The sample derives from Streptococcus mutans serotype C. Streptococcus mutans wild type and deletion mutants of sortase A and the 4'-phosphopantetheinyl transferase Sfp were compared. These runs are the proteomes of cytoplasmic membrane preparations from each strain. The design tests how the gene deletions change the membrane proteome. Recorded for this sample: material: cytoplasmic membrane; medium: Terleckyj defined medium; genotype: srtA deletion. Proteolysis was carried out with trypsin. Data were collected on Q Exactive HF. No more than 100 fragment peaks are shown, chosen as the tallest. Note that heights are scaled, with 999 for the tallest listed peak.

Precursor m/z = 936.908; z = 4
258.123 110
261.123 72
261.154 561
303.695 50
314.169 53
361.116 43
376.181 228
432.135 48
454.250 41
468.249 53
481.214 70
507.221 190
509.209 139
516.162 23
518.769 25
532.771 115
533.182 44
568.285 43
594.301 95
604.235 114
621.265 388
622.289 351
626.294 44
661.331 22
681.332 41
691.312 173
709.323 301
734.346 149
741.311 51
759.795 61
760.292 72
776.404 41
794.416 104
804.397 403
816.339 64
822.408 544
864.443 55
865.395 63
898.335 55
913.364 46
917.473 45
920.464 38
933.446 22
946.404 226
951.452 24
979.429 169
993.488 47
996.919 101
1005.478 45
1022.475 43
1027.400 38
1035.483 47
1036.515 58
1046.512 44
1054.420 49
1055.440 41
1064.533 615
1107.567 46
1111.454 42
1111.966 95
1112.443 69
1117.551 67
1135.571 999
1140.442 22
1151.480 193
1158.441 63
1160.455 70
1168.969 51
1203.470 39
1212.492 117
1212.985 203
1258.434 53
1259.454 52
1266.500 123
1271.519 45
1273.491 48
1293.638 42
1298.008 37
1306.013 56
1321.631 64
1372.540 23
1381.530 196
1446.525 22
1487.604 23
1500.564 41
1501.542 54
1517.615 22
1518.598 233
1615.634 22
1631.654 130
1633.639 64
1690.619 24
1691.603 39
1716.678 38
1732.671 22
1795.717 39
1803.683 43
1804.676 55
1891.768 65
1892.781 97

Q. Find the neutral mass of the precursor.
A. From (m/z − 1.00728) × 4 we get 3743.603 Da.

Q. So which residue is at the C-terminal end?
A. Lysine [K].

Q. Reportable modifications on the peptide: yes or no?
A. None.

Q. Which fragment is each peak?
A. 261.154 = y2 +NK, 376.181 = y3 +D, 507.221 = y4 +M, 621.265 = y5 +N, 734.346 = y6 +I, 865.395 = y7 +M, 979.429 = y8 +N, 1151.480 = y10 +GD, 1266.500 = y11 +D, 1381.530 = y12 +D, 1518.598 = y13 +H, 759.795 = y13^2+, 1631.654 = y14 +L, 816.339 = y14^2+, 1891.768 = y16 +PY, 946.404 = y16^2+, 996.919 = y17^2+ +T, 1054.420 = y18^2+ +D, 1111.454 = y19^2+ +N, 741.311 = y19^3+, 1168.969 = y20^2+ +D, 1212.492 = y21^2+ +S, 509.209 = b5, 622.289 = b6 +L, 709.323 = b7 +S, 822.408 = b8 +I, 468.249 = b9^2+ +L, 1064.533 = b10 +E, 532.771 = b10^2+, 1135.571 = b11 +A, 568.285 = b11^2+, 1321.631 = b12 +W, 661.331 = b12^2+, 604.235 = y5-NH3, 481.214 = y8-H2O^2+, 1500.564 = y13-H2O, 1501.542 = y13-NH3, 1160.455 = y20-NH3^2+, 1203.470 = y21-H2O^2+, 691.312 = b7-H2O, 804.397 = b8-H2O, 917.473 = b9-H2O, 1046.512 = b10-H2O, 1117.551 = b11-H2O, 594.301 = a6, 681.332 = a7, 794.416 = a8, 1107.567 = a11, 258.123 = internal AW, 261.123 = internal PY, 314.169 = internal LEA, 361.116 = internal DNM, 432.135 = internal SDND, 626.294 = internal PYLHD, 760.292 = y13^2+ iso1, 1212.985 = y21^2+ iso1, 1892.781 = y16 iso1

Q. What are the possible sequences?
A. AANDHLSILEAWSDNDTPYLHDDGDNMINMDNK 99%

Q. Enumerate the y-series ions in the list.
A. y2, y3, y4, y5, y6, y7, y8, y10, y11, y12, y13, y14, y16, y17, y18, y19, y20 and y21.